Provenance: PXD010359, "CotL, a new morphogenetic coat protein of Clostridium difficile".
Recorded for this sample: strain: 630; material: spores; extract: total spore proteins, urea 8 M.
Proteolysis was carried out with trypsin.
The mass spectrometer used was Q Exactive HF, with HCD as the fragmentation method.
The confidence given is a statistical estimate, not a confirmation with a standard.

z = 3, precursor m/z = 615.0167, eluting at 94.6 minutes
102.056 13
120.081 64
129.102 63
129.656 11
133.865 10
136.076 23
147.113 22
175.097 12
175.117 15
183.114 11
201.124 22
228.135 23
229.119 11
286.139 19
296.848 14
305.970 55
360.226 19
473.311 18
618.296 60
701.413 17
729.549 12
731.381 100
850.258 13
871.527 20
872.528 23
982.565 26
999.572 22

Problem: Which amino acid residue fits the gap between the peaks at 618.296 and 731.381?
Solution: The gap comes to 113.085. The residue that fits is leucine or isoleucine (L/I), residue mass 113.084.

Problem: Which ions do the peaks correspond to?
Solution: 731.381 is b6 | 129.102 is y1-H2O | 618.296 is b5 | 982.565 is y9-NH3 | 872.528 is y8 isotope | 228.135 is internal LN | 201.124 is internal DI-CO | 147.113 is y1 | 999.572 is y9 | 871.527 is y8 | 360.226 is y3 | 286.139 is internal GLD | 473.311 is y4 | 701.413 is y6 | 229.119 is internal DI

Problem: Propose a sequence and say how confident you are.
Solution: M(+15.99)KLNDIIQGLDIINVK
Reliability: 99%

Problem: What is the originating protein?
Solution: UDP-N-acetylmuramoyl-L-alanyl-D-glutamate--2,6-diaminopimelate ligase (murE, Q182Z8), residues 1 to 16.

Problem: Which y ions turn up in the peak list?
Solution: y1, y3, y4, y6, y8 and y9.